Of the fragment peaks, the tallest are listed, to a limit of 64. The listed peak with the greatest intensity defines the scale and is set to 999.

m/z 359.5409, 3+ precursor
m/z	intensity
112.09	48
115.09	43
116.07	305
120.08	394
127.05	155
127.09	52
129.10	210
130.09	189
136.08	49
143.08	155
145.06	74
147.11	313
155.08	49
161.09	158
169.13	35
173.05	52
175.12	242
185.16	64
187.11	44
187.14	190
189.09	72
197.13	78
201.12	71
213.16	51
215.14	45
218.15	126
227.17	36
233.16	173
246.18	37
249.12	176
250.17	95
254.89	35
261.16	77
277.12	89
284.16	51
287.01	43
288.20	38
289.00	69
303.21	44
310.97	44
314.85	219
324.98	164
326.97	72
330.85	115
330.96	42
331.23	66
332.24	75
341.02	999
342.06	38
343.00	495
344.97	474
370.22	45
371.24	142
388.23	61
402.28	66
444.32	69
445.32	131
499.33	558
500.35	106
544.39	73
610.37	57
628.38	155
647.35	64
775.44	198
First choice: STIFEPVRK
ID confidence: tentative
Other candidates: STLFEPVRK (tentative)
These differ only by I and L, which have the same mass.
Peak labels (top candidate):
| m/z | ion |
|---|---|
| 112.09 | R-NH3 immonium |
| 120.08 | F immonium |
| 129.10 | y1-H2O |
| 130.09 | y1-NH3 |
| 147.11 | y1 |
| 161.09 | a2 |
| 189.09 | b2 |
| 250.17 | y4++ |
| 284.16 | b3-H2O |
| 303.21 | y2 |
| 388.23 | y6++ |
| 402.28 | y3 |
| 499.33 | y4 |
| 610.37 | y5-H2O |
| 628.38 | y5 |
| 775.44 | y6 |

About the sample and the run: Proteins were cut into peptides with trypsin. Spectra from Q Exactive, fragmentation method HCD.